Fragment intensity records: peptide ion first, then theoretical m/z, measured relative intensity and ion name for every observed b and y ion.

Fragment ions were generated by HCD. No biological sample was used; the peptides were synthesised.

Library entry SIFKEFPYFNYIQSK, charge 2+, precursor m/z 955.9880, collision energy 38
147.113 25 y1
201.123 100 b2
234.145 61 y2
348.192 28 b3
362.203 61 y3
475.287 51 y4
476.287 15 b4
580.293 10 y9++
605.329 76 b5
638.351 31 y5
752.394 63 y6
899.462 32 y7
1012.514 26 b8
1062.526 13 y8
1159.582 83 b9
1273.625 11 b10
1306.647 30 y10

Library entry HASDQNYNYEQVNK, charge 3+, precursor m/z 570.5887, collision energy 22
147.113 9 y1
209.103 3 b2
261.156 24 y2
270.114 5 b5++
296.135 2 b3
309.166 1 y5++
327.136 21 b6++
360.224 12 y3
390.698 13 y6++
408.667 25 b7++
411.162 11 b4
447.719 8 y7++
465.689 8 b8++
488.283 18 y4
529.251 14 y8++
539.221 35 b5
547.220 24 b9++
586.273 2 y9++
611.742 5 b10++
617.325 39 y5
653.264 100 b6
675.771 4 b11++
725.305 5 b12++
780.389 52 y6
816.327 19 b7
894.432 70 y7
930.370 18 b8
1057.495 9 y8
1093.433 4 b9
1171.538 2 y9
1222.476 2 b10
1350.535 2 b11

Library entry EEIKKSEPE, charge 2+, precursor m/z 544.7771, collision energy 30
148.060 12 y1
245.113 100 y2
259.092 26 b2
415.735 20 y7++
471.251 15 b8++
480.256 25 y8++
589.283 16 y5
717.378 22 y6
830.462 15 y7
844.441 25 b7

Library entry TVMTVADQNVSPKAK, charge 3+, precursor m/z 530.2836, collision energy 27
147.113 3 y1
201.123 41 b2
218.150 3 y2
332.164 6 b3
433.212 2 b4
436.253 4 y8++
443.298 13 y4
493.767 3 y9++
529.285 20 y10++
530.330 19 y5
578.820 27 y11++
629.344 31 y12++
686.350 10 b13++
694.864 100 y13++
743.441 8 y7
871.500 6 y8
986.527 11 y9
1057.564 16 y10
1156.632 5 y11
1257.680 1 y12

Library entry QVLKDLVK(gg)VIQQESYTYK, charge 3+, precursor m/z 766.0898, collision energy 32
147.113 38 y1
228.134 43 b2
310.176 35 y2
341.218 16 b3
411.224 36 y3
519.819 6 b8++
569.353 21 b9++
574.287 16 y4
584.340 9 b5
661.319 52 y5
697.424 15 b6
750.888 9 y11++
790.362 58 y6
796.493 49 b7
800.422 12 y12++
914.478 15 y14++
918.420 82 y7
978.525 11 y15++
1035.068 10 y16++
1038.631 14 b8
1046.479 100 y8
1159.563 89 y9
1258.631 35 y10
1500.769 8 y11

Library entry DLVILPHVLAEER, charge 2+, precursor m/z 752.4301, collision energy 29
175.119 8 y1
229.118 28 b2
304.162 7 y2
328.187 62 b3
427.230 9 y7++
441.271 39 b4
475.756 28 y8++
504.241 4 y4
532.298 12 y9++
554.355 5 b5
588.840 7 y10++
617.325 10 y5
638.375 7 y11++
716.394 5 y6
853.453 5 y7
887.535 2 b8
950.505 100 y8
1063.589 25 y9
1176.674 14 y10
1200.699 1 b11
1275.742 2 y11

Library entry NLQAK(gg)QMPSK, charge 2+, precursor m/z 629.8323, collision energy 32
147.113 12 y1
228.134 28 b2
234.145 19 y2
331.198 100 y3
356.193 29 b3
427.230 6 b4
452.239 3 y7++
462.238 33 y4
516.269 5 y8++
572.811 25 y9++
590.297 29 y5
832.435 36 y6
903.472 100 y7
928.467 7 b7
1031.530 65 y8